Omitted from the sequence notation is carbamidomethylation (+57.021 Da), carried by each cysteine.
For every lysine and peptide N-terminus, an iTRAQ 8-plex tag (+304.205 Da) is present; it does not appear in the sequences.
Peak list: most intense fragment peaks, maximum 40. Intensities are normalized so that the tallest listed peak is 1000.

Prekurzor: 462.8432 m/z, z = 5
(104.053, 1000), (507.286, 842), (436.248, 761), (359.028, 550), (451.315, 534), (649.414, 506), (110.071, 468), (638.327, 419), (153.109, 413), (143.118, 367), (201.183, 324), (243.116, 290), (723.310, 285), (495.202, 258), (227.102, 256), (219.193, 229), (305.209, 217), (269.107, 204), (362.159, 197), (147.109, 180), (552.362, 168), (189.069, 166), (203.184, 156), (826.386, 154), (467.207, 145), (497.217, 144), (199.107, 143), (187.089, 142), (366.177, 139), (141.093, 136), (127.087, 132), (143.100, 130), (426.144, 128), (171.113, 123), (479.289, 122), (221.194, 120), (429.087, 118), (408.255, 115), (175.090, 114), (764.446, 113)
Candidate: MAMMGIPEMHIDPTK 0.99
Mods: only the fixed ones | Molecular formula: C86[13C]14H168N24[15N]2O27S4 | Precursor error: -3.0 ppm | Matched intensity: 68% | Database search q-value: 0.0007 | Order not fixed by the main ion series: M4-G5, I6-I11
Ions assigned: 451.315 y1 | 552.362 y2 | 649.414 y3 | 764.446 y4 | 436.248 b1 | 507.286 b2 | 638.327 b3 | 826.386 b5 | 408.255 a1 | 479.289 a2 | 143.118 internal GI-CO | 171.113 internal GI | 189.069 internal MG | 199.107 internal PT | 227.102 internal PE | 269.107 internal MH | 366.177 internal HID | 495.202 internal PEMH | 497.217 internal MHID | 723.310 internal PEMHID | 104.053 imm. M | 110.071 imm. H | 305.209 cleaved tag

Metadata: Species sampled: Prorocentrum donghaiense. Trizol protein extraction, reduction/alkylation, trypsin digestion, C18 desalting, iTRAQ 8-plex labelling, high-pH reversed-phase fractionation, nano-LC-MS/MS on a Q Exactive. Sample details: material: cells; medium: K medium in filtered seawater (30 psu); itraq mix: 19, 22, 25 and 28 °C, two biological replicates each. Digestion of the proteins employed trypsin. Mass spectrometer Q Exactive, fragmentation HCD.